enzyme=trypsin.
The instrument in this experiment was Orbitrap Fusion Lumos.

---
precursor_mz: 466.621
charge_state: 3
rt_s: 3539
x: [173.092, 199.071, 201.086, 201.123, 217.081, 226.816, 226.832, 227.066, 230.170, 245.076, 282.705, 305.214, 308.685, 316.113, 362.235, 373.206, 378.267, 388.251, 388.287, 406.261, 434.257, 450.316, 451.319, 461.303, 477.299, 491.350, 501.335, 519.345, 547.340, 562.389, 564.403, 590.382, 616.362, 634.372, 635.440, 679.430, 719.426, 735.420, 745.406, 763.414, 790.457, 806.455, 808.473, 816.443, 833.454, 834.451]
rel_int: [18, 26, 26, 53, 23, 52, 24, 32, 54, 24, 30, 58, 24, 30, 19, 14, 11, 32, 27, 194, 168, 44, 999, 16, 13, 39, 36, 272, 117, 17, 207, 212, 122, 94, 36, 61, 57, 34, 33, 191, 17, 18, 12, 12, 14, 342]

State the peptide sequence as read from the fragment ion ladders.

The precursor's neutral mass is 1396.841 Da, given m/z 466.621 and charge 3+.

The y ions, taken from the C-terminus, build up from water plus a proton (19.018):
y1 451.319: +432.301 = K(+304.21)
y2 564.403: +113.084 = L/I
y3 679.430: +115.027 = D
y4 808.473: +129.043 = E
Delta mass, final y ion to intact peptide (MH+): 589.38 = an unread stretch

b series | from N-terminus | start H+ (1.007):
b1 406.261: +405.254 = T with the terminal +304.21
b2 519.345: +113.084 = L/I
b3 590.382: +71.037 = A
b4 719.426: +129.044 = E
b5 834.451: +115.025 = D
Beyond the last b ion, up to the whole peptide (MH+, less water): 545.39 = maybe K(+304.21) + L/I; order not shown

The spectrum matches [TMTpro]-TIAEDIK[TMTpro], whose calculated mass is 1396.842 Da. The steps do not tell L from I, so the letters chosen there are not shown by the ladders.

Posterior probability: 0.98
Matched peaks: 173.09 AE-28 internal; 201.09 AE internal; 217.08 ED-28 internal; 227.07 ED-18 internal; 245.08 ED internal; 282.71 y2(2+); 305.21 intact tag; 316.11 AED internal; 378.27 a1; 406.26 b1; 451.32 y1; 491.35 a2; 501.34 b2-18; 519.35 b2; 562.39 a3; 564.40 y2; 590.38 b3; 679.43 y3; 719.43 b4; 790.46 y4-18; 806.46 a5; 808.47 y4; 816.44 b5-18; 834.45 b5